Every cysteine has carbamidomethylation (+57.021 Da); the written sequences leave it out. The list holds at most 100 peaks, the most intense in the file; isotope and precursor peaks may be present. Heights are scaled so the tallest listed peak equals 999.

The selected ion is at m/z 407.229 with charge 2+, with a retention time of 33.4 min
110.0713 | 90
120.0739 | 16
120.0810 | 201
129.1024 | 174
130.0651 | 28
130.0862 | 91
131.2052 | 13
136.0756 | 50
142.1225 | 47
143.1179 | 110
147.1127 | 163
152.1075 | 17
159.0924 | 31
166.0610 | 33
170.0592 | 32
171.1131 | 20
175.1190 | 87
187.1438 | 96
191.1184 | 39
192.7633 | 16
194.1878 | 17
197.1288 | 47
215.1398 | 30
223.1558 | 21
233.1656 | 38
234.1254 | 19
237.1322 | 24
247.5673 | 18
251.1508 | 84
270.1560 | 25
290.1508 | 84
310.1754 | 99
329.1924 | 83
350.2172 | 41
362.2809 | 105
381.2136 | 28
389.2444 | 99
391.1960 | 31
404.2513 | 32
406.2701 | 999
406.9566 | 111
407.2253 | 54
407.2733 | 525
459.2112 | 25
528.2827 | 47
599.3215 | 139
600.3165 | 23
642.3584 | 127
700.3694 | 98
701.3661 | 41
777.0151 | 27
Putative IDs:
1. LTAFAYK - 99%
Molecular formula: C40H60N8O10
Theoretical neutral mass: 812.4432 Da
Organism: Homo sapiens
Annotated peaks:
147.1127	y1
310.1754	y2
381.2136	y3
528.2827	y4
599.3215	y5
700.3694	y6
215.1398	b2
129.1024	y1-H2O
130.0862	y1-NH3
197.1288	b2-H2O
187.1438	a2
290.1508	int(AFA)
391.1960	int(TAFA)
120.0810	imm F
136.0756	imm Y

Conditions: Taxon: Homo sapiens. The digesting enzyme was trypsin. Peptides were fragmented with HCD.